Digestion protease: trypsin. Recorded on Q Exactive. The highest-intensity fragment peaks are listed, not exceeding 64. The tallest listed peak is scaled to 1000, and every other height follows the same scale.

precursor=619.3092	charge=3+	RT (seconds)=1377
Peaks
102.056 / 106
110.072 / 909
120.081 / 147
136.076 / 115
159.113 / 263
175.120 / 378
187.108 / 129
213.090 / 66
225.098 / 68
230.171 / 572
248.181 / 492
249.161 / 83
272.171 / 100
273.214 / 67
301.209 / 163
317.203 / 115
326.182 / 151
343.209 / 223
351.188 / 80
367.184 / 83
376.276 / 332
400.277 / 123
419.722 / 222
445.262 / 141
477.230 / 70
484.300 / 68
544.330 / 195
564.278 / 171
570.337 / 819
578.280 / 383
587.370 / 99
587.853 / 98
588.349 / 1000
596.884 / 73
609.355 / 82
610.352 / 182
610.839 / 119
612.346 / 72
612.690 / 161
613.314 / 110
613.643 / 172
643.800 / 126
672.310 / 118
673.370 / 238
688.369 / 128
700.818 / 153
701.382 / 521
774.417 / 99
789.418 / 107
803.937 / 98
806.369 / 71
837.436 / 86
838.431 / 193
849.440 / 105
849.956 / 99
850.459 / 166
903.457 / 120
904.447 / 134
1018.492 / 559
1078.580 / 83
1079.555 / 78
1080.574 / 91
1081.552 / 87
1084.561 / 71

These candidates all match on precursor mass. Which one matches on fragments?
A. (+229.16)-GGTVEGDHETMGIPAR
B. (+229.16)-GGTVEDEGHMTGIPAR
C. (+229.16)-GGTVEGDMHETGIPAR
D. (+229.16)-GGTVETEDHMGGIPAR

Final answer: D, (+229.16)-GGTVETEDHMGGIPAR.

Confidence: almost certain
Assignments: immonium E (102.056); immonium H (110.072); y1 (175.120); intact tag (230.171); y3-NH3 (326.182); y3 (343.209); y7++ (351.188); y8++ (419.722); b3 (445.262); y9++ (477.230); b4 (544.330); y6 (570.337); b9++ (578.280); p-H2O+++ (613.314); p-NH3+++ (613.643); b10++ (643.800); b11++ (672.310); b5 (673.370); b12++ (700.818); y7 (701.382); b6 (774.417); y8 (838.431); b7 (903.457); b8 (1018.492)